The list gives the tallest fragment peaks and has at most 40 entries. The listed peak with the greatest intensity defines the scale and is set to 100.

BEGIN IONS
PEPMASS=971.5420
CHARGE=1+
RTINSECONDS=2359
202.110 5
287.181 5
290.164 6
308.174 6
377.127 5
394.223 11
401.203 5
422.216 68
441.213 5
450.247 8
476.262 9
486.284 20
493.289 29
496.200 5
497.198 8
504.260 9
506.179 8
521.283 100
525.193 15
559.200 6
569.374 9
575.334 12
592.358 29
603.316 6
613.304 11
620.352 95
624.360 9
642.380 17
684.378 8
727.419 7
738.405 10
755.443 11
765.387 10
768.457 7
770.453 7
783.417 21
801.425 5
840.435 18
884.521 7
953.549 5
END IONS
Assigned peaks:
801.43: y7
308.17: b3 +GLH
422.22: b4 +N
521.28: b5 +V
620.35: b6 +V
783.42: b7 +Y
840.44: b8 +G
504.26: b5-NH3
394.22: a4
493.29: a5
592.36: a6
450.25: int. HNVV
Possible peptides:
- GLHNVVYGI, 99%
Explained intensity: 63%
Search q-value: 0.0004
Source protein: CCR4-NOT transcription complex subunit 1 (CNOT1, A5YKK6)
Residues: 373-381
Precursor neutral mass: 970.535 Da
Order not fixed by the main ion series: G1-L2

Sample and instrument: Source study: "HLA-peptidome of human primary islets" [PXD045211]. The sample was sourced from Homo sapiens. Sample conditions: material: pancreatic islets; clinical group: non-diabetic donor; treatment: none (untreated); extract: HLA class I-bound peptides (W6/32 immunoprecipitation). The peptides went into the measurement without being digested by a protease. MS instrument: timsTOF SCP.